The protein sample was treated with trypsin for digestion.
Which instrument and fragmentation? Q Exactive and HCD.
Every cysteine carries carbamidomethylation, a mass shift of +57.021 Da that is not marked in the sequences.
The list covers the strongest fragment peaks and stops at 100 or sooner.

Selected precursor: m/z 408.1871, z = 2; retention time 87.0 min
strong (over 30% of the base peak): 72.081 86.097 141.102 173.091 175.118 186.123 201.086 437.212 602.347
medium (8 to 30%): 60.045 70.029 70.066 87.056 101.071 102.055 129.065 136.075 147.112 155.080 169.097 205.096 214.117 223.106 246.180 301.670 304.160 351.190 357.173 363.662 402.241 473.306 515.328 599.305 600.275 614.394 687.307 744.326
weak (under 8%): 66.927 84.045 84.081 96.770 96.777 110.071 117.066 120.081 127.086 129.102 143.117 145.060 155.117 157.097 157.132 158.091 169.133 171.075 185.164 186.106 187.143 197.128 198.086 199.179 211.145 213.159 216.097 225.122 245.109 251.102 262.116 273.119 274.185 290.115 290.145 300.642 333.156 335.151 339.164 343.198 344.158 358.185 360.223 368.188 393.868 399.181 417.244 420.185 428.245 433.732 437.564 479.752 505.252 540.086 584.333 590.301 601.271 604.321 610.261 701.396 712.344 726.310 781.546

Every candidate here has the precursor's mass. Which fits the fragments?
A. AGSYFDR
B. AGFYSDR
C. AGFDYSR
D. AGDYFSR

Candidate A. Matches (b and y ions) = 10 for A, 6 for B, 5 for C and 5 for D.

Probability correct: 99%
Annotation: 60.045 Imm-S, 101.071 a2, 120.081 Imm-F, 129.065 b2, 136.075 Imm-Y, 158.091 y1-NH3, 175.118 y1, 198.086 b3-H2O, 216.097 b3, 273.119 y2-NH3, 290.145 y2, 300.642 y4++, 335.151 y5-H2O++, 344.158 y5++, 363.662 y6-H2O++, 399.181 prec-H2O++, 420.185 y3-NH3, 437.212 y3, 600.275 y4, 687.307 y5, 744.326 y6